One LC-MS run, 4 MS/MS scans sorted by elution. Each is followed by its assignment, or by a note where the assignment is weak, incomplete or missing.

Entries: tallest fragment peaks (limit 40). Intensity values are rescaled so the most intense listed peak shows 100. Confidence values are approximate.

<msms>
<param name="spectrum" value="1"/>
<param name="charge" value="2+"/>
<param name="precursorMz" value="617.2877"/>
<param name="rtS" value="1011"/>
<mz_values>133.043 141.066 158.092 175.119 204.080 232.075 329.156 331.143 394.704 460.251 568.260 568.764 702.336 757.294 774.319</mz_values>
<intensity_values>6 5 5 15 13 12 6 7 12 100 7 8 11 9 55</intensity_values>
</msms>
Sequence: C[+57.0215]AVDRGDPSTR (almost certain, 99%)
Peak annotations: 133.043 a1, 158.092 y1-NH3, 175.119 y1, 204.080 a2, 232.075 b2, 329.156 int DRG, 331.143 b3, 394.704 y7++, 460.251 y4, 757.294 b7-NH3, 774.319 b7

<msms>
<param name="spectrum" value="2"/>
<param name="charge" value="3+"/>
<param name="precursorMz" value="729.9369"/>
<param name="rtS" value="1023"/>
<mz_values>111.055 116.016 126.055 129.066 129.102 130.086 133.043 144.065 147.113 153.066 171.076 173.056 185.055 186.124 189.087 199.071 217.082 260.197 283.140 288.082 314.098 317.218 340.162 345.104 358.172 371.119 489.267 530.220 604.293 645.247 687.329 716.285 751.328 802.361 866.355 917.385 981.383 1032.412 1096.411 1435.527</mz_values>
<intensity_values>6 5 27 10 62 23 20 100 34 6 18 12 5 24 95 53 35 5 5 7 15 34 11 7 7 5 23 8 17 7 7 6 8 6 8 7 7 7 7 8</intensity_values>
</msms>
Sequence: DTDGDGKGDAC[+57.0215]DDDM[+15.9949]DGDGIK (almost certain, 99%)
Peak annotations: 129.102 y1-H2O, 130.086 y1-NH3, 133.043 Imm-C(cam), 147.113 y1, 173.056 int DG, 186.124 int GK, 189.087 a2, 199.071 b2-H2O, 217.082 b2, 260.197 y2, 288.082 int DGD, 314.098 b3-H2O, 317.218 y3, 345.104 int DGDG, 358.172 int GDGK, 371.119 b4-H2O, 489.267 y5, 604.293 y6, 687.329 y7-CH4SO, 751.328 y7, 802.361 y8-CH4SO, 866.355 y8, 917.385 y9-CH4SO, 981.383 y9, 1032.412 y10-CH4SO, 1096.411 y10, 1435.527 y14-CH4SO

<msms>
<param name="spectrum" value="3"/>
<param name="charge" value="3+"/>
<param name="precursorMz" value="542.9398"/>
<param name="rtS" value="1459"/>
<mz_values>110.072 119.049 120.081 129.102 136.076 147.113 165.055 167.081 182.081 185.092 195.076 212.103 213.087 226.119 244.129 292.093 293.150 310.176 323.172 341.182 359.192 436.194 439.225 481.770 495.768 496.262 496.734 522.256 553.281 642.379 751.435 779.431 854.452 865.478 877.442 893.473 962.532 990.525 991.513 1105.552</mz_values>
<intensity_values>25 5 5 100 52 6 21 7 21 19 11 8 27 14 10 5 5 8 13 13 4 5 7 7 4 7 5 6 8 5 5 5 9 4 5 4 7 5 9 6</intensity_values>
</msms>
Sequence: DPNHFRPAGLPDKY (highly likely, 90%)
Peak annotations: 110.072 Imm-H, 120.081 Imm-F, 136.076 Imm-Y, 182.081 y1, 185.092 a2, 195.076 b2-H2O, 212.103 int PN, 213.087 b2, 226.119 int PAG, 244.129 int DK, 293.150 y2-NH3, 310.176 y2, 341.182 int PDK, 496.734 b9++, 522.256 y4, 553.281 b10++, 1105.552 b10

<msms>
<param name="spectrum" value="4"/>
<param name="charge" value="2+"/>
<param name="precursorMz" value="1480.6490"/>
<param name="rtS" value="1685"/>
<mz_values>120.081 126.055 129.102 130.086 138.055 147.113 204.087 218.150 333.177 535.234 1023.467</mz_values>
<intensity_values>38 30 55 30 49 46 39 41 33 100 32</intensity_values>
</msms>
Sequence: FDLESDTYC[+57.0215]RYDSVSVFNGAVSDDAK (about even, 60%)
Peak annotations: 120.081 Imm-F, 129.102 y1-H2O, 130.086 y1-NH3, 147.113 y1, 218.150 y2, 333.177 y3, 535.234 y5, 1023.467 y10

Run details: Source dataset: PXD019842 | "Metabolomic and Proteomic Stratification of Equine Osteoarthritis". Species of origin: Equus caballus. Proteolysis: trypsin. Acquired on Q Exactive.